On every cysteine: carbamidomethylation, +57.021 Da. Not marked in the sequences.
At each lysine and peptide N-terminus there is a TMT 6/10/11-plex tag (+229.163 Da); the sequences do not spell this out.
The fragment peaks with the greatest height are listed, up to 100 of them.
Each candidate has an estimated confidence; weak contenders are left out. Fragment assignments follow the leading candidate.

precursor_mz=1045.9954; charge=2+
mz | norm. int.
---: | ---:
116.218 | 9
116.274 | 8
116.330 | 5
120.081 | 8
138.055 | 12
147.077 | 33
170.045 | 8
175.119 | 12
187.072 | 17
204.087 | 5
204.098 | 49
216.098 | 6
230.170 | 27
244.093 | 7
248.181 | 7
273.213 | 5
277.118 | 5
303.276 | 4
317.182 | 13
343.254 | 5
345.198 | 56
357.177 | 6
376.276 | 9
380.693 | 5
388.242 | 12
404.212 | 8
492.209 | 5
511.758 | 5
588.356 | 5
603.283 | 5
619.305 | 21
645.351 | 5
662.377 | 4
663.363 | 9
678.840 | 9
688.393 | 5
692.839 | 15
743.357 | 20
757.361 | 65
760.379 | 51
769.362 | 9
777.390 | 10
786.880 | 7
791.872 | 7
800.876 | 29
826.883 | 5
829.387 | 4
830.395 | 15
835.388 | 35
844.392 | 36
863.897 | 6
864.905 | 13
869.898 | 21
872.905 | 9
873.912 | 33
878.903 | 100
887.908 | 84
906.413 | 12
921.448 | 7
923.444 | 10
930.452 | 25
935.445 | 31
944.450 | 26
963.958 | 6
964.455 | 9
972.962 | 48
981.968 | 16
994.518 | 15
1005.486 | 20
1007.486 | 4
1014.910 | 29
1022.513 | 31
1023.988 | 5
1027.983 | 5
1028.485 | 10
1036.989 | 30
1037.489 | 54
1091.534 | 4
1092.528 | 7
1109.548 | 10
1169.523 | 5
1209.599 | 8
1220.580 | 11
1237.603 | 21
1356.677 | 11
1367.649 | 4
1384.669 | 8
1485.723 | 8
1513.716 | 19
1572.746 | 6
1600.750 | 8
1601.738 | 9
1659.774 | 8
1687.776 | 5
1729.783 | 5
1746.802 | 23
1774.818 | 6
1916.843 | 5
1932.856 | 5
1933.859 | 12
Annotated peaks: 147.077 (y(1)), 204.098 (y(2)), 317.182 (y(3)), 404.212 (y(4)), 1659.774 (y(15)), 1746.802 (y(16)), 345.198 (b(1)), 645.351 (b(4)), 760.379 (b(5)), 923.444 (b(6)), 1022.513 (b(7)), 1109.548 (b(8)), 1237.603 (b(9)), 619.305 (b(9)++), 1384.669 (b(10)), 692.839 (b(10)++), 1513.716 (b(11)), 757.361 (b(11)++), 1600.750 (b(12)), 800.876 (b(12)++), 1687.776 (b(13)), 844.392 (b(13)++), 1774.818 (b(14)), 887.908 (b(14)++), 944.450 (b(15)++), 972.962 (b(16)++), 187.072 (y(2)-NH3), 1729.783 (y(16)-NH3), 743.357 (b(5)-NH3), 906.413 (b(6)-NH3), 1005.486 (b(7)-NH3), 1091.534 (b(8)-H2O), 1220.580 (b(9)-NH3), 1367.649 (b(10)-NH3), 791.872 (b(12)-H2O++), 835.388 (b(13)-H2O++), 878.903 (b(14)-H2O++), 935.445 (b(15)-H2O++), 963.958 (b(16)-H2O++), 994.518 (a(7)), 1356.677 (a(10)), 1485.723 (a(11)), 1572.746 (a(12)), 1036.989 (p-H2O++), 1037.489 (p-NH3++), 216.098 (int SQ), 277.118 (int FE), 492.209 (int SQFE), 120.081 (immonium F), 230.170 (tag ion), 964.455 (b(16)-H2O++ 13C)
Rank 1: DSGRDYVSQFESSSLGQ - firm, 99%
Theoretical neutral mass: 2089.9755 Da
Error: +0.3 ppm
Cleavages seen: 15 of 16
Protein's organism: Mus musculus
Precursor neutral mass: 2089.976 Da
Peptide ends: one end was not made by the enzyme

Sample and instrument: The sample material stems from Mus musculus. The sample: strain: NOD; fraction: HiRIEF fraction 02. The enzyme used for digestion was trypsin. Instrument: Q Exactive HF; fragmentation: HCD.